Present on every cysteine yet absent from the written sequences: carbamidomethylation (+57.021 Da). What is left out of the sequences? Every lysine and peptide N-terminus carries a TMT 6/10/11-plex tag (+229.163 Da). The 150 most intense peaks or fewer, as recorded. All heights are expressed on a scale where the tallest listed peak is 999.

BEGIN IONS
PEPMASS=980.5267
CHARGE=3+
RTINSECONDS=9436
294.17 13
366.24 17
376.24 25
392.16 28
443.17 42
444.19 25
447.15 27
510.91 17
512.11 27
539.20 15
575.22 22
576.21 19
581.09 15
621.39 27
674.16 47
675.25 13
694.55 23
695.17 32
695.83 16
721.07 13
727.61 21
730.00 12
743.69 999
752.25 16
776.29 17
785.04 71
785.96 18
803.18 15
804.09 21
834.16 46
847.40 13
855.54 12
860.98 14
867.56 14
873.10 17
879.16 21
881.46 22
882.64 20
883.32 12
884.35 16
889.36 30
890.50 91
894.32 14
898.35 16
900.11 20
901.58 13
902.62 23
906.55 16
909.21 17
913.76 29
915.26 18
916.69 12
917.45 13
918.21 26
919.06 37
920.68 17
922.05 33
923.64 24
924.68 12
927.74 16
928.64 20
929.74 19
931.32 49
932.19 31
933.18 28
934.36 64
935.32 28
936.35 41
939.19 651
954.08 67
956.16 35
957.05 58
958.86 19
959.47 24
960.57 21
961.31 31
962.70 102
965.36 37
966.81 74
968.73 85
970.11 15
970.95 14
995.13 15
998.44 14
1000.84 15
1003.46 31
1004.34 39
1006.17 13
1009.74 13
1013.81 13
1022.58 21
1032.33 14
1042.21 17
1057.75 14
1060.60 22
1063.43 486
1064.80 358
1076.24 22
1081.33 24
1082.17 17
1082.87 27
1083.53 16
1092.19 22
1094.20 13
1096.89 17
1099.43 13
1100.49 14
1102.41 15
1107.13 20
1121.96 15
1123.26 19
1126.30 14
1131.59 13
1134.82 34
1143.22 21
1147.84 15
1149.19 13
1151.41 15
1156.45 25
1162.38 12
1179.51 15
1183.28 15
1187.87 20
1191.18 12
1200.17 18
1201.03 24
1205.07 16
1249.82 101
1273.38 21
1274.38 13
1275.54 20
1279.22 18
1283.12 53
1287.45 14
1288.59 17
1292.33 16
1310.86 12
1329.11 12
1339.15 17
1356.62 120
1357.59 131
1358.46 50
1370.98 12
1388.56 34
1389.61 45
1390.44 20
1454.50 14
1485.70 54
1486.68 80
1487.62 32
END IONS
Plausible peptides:
  NVPPPSIEPLT(ph)PPPLYDEVQAK	very high
Theoretical neutral mass: 2938.5499 Da; Matched intensity: 46%; Bonds covered: 9 of 21; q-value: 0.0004; Protein: Transmembrane protein 51 (Tmem51, Q99LG1); Protein positions: 220-241; Protein's organism: Mus musculus; Measured neutral mass: 2938.558 Da
Explained peaks: 376.24: y1; 443.17: b2; 447.15: y2; 512.11: a3; 575.22: y3; 743.69: y11^2; 890.50: y13^2; 934.36: b7; 935.32: b7 M+1; 939.19: y14^2; 962.70: b16-98^2; 1003.46: y15^2; 1063.43: b8; 1249.82: y21-98^2; 1356.62: b11-98; 1388.56: y10; 1485.70: y11

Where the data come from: Taxon: Mus musculus. Conditions of this sample: strain: Collaborative Cross strains (mixed in multiplex); material: liver; treatment: fasted 6 hours; extract: Fe-NTA phosphopeptide enrichment; multiplexed samples: male and female mice of 58 Collaborative Cross strains plus pooled reference. Peptides were generated by digestion with trypsin. Note that fragmentation was by CID. Fragments were measured at unit resolution, so match them within 0.5 m/z.